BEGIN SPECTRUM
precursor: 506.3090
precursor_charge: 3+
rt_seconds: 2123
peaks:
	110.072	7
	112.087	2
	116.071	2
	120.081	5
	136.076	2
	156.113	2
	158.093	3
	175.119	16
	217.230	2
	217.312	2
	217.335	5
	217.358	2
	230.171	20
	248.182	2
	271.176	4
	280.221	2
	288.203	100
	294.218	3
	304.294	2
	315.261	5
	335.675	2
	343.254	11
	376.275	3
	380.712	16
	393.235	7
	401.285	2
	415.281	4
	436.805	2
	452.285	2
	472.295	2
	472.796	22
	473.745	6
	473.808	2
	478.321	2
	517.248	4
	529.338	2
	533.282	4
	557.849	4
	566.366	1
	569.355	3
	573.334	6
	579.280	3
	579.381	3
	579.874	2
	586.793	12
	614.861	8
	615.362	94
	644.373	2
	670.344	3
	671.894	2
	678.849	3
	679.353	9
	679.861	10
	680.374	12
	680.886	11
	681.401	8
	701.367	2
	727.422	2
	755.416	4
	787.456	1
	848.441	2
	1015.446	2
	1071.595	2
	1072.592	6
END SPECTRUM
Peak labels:
  175.119 y1 +R
  288.203 y2 +L
  573.334 y5 +LGD
  294.218 b1²⁺ +(tmt)-K(tmt)
  415.281 b3²⁺ +LE
  472.796 b4²⁺ +D
  529.338 b5²⁺ +L
  557.849 b6²⁺ +G
  615.362 b7²⁺ +D
  158.093 y1-NH3
  271.176 y2-NH3
  112.087 immonium R-NH3
  230.171 cleaved tag
ID: (tmt)-K(tmt)LEDLGDLR [firm, 99%]
Chemical formula: C61[13C]8H119N15[15N]2O20; Precursor mass error: +1.7 ppm; Bonds covered: 7 of 8; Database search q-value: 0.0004; Stretches of unproven order: L2-E3

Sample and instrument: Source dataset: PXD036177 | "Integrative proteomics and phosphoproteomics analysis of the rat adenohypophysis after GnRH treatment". The origin of the sample is Rattus norvegicus. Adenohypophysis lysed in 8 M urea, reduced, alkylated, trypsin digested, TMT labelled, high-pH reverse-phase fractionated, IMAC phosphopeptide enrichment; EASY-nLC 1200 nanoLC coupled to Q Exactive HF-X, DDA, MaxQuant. Conditions of this sample: material: adenohypophysis; multiplexed conditions: negative control and GnRH (gonadorelin) treated. Proteins were cut into peptides with trypsin. Fragmentation was carried out by HCD.